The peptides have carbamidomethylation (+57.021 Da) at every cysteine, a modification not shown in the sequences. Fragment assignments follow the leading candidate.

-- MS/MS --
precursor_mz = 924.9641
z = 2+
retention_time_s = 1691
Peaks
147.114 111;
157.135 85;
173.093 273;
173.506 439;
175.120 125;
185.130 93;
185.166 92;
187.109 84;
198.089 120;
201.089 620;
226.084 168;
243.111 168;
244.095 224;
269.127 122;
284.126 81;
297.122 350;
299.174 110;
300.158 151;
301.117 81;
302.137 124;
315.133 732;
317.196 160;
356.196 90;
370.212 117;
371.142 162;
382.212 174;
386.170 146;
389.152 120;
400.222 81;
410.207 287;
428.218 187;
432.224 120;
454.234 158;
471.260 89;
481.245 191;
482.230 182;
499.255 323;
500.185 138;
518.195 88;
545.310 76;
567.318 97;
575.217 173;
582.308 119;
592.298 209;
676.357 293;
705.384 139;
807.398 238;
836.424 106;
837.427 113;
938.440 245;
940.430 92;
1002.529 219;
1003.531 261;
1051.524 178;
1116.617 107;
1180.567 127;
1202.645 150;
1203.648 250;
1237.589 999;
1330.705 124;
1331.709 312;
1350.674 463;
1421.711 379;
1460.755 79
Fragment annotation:
147.114,y(1)
676.357,y(6)
807.398,y(7)
938.440,y(8)
1051.524,y(9)
1180.567,y(10)
1237.589,y(11)
1350.674,y(12)
1421.711,y(13)
244.095,b(2)
315.133,b(3)
428.218,b(4)
499.255,b(5)
226.084,b(2)-H2O
297.122,b(3)-H2O
410.207,b(4)-H2O
481.245,b(5)-H2O
482.230,b(5)-NH3
400.222,a(4)
471.260,a(5)
157.135,int(AL-CO)
185.130,int(AL)
299.174,int(NAL)
300.158,int(IGE)
370.212,int(NALA)
Peptide: ENALAIGELMMGTEEIK - 99%
Modified residues: none | Chemical formula: C78H133N19O28S2 | Calculated mass: 1847.9009 Da | Matched intensity: 50% | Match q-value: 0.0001 | Source protein: Translation machinery-associated protein 20 (TMA20, P89886) | Residues: 141-157 | Residues whose order the peaks leave open: E1-N2, G12-I16

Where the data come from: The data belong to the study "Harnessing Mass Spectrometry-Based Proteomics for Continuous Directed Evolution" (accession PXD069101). Taxon: Saccharomyces cerevisiae. Yeast OrthoRep populations carrying the Arabidopsis methionine synthases AtMS1 or AtMS2 were continuously evolved under rising selenomethionine in methionine-free medium. Label-free untargeted proteomics compared evolved with unevolved (starter) populations of each enzyme to assess target enzyme abundance and host methionine metabolic adaptation. The protease used was trypsin. MS2 fragmentation method: HCD.